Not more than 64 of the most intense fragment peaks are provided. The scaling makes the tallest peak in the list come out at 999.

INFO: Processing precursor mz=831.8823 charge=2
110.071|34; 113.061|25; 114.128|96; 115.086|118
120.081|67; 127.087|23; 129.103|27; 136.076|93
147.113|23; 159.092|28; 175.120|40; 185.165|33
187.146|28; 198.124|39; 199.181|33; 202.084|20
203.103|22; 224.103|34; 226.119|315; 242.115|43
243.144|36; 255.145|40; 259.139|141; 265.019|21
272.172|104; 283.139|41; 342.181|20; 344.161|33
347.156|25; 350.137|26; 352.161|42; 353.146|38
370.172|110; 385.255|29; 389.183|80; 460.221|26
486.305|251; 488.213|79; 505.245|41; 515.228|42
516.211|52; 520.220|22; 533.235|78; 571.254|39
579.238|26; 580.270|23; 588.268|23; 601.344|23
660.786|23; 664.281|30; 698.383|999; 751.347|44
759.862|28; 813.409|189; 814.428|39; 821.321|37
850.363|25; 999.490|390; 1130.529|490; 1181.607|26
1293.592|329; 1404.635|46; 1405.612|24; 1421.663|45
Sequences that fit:
* SGPQYMWDPDTLPR 0.99
Mods: none; Precursor mass error: -0.4 ppm; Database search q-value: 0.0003; Source protein: Gasdermin-A (GSDMA, Q96QA5); Taxon: Homo sapiens; Neutral mass: 1661.750 Da; Residues whose order the peaks leave open: S1-G2, P9-D10
Ion assignments: 136.076 imm(Y); 159.092 imm(W); 175.120 y1; 198.124 PQ-CO internal; 224.103 b3-H2O; 226.119 PQ internal; 242.115 b3; 255.145 y2-NH3; 272.172 y2; 283.139 GPQ internal; 352.161 b4-H2O; 353.146 b4-NH3; 370.172 b4; 385.255 y3; 389.183 PQY internal; 486.305 y4; 515.228 b5-H2O; 516.211 b5-NH3; 520.220 PQYM internal; 533.235 b5; 664.281 b6; 698.383 y6; 751.347 y12-NH3^2; 759.862 y12^2; 813.409 y7; 850.363 b7; 999.490 y8; 1130.529 y9; 1293.592 y10; 1404.635 y11-NH3; 1421.663 y11

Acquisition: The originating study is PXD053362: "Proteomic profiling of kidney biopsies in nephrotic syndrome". The sample material stems from Homo sapiens. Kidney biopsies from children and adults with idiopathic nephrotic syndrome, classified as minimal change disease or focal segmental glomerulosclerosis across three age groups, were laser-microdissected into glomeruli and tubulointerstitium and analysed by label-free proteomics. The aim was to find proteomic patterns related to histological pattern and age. Sample conditions: material: laser-microdissected kidney biopsy tissue (FFPE); clinical group: idiopathic nephrotic syndrome. For digestion, trypsin was used. The peptide ions were fragmented by HCD; the mass spectrometer was Orbitrap Exploris 480.